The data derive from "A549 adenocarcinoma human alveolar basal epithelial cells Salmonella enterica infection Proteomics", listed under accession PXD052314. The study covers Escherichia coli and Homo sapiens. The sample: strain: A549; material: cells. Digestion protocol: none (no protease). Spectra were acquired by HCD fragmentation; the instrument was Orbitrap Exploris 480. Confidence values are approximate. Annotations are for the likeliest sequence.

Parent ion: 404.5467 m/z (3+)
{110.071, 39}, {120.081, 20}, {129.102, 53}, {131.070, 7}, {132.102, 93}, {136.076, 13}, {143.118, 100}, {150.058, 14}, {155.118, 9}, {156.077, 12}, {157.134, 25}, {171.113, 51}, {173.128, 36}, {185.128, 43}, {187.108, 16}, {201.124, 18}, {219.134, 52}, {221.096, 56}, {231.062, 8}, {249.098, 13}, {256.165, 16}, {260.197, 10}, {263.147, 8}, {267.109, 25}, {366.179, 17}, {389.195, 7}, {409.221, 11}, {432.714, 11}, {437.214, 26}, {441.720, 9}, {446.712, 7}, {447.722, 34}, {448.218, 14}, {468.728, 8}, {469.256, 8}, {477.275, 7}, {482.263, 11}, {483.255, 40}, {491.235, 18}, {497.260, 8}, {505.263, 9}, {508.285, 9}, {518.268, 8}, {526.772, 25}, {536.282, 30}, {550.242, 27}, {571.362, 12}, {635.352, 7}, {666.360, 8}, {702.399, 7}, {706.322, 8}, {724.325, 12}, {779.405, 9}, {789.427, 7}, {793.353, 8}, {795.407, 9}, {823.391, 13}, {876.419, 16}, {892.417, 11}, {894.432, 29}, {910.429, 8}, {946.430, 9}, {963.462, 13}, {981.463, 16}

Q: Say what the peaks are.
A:
m/z 132.102: y1
m/z 219.134: y2
m/z 171.113: b2
m/z 437.214: b4
m/z 536.282: b5
m/z 779.405: b7
m/z 894.432: b8
m/z 447.722: b8^2
m/z 201.124: y2-H2O
m/z 518.268: b5-H2O
m/z 876.419: b8-H2O
m/z 143.118: a2
m/z 409.221: a4
m/z 508.285: a5
m/z 366.179: internal VEH
m/z 110.071: Imm-H

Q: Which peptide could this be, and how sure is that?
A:
1) AVEHVKDDVSI [near certain, 99%]

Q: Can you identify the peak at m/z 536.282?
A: What appears at m/z 536.282 is b5, namely the first 5 residues (AVEHV), charge 1+.

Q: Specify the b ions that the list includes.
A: b2, b4, b5, b7 and b8.